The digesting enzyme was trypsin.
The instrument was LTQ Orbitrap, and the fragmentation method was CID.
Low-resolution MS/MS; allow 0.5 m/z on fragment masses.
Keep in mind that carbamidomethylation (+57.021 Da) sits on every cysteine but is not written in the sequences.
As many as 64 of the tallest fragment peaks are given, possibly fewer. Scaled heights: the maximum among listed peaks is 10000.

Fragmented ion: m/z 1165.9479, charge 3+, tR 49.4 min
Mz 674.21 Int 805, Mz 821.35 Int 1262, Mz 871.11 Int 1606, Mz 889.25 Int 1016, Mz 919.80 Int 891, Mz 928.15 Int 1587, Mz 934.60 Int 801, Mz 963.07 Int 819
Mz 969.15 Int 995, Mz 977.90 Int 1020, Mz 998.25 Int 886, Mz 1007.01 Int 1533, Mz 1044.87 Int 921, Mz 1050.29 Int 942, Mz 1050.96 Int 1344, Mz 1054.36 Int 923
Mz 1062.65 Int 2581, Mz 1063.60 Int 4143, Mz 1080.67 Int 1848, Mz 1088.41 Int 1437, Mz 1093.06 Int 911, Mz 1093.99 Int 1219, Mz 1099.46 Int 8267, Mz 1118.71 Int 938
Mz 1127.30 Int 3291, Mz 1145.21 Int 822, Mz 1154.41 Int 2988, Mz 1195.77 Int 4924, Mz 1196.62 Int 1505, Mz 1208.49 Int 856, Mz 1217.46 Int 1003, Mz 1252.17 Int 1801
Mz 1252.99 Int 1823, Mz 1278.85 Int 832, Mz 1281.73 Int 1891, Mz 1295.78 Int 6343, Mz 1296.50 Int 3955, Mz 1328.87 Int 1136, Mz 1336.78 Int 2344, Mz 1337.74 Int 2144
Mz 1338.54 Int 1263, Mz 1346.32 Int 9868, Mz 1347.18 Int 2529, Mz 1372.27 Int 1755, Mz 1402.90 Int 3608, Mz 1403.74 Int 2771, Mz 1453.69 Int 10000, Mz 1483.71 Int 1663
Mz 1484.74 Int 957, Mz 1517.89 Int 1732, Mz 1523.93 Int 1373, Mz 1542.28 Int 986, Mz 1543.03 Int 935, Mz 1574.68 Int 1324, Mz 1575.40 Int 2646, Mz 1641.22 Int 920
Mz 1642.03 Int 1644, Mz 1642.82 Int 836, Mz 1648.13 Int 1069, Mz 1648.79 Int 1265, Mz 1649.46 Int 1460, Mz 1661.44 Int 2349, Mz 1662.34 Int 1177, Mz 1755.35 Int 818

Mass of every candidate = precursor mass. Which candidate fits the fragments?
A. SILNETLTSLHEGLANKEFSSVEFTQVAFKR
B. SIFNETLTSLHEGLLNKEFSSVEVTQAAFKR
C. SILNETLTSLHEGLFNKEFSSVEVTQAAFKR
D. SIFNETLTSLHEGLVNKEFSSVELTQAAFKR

D
Matched b and y ions by option: 6 for A, 18 for B, 6 for C and 29 for D.

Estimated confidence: 99%
Ions assigned: 1453.69 (y26++); 1346.32 (y24++); 1099.46 (y29+++); 1295.78 (y23++); 1195.77 (y21++); 1063.60 (y9); 1402.90 (y25++); 1127.30 (y20++); 1062.65 (y19++); 1661.44 (b30++); 1336.78 (y12); 1337.74 (y12 iso1); 1281.73 (b23++); 1080.67 (b19++); 1252.17 (y22++); 1517.89 (y27++); 1483.71 (y13); 1642.03 (b15); 871.11 (y15++); 928.15 (y16++); 1007.01 (b18++); 1523.93 (b28++); 1574.68 (y28++); 1648.79 (y29++); 821.35 (y7 or b15++); 977.90 (y17++); 1217.46 (b22++); 1484.74 (y13 iso1); 998.25 (b18-H2O++); 934.60 (y8)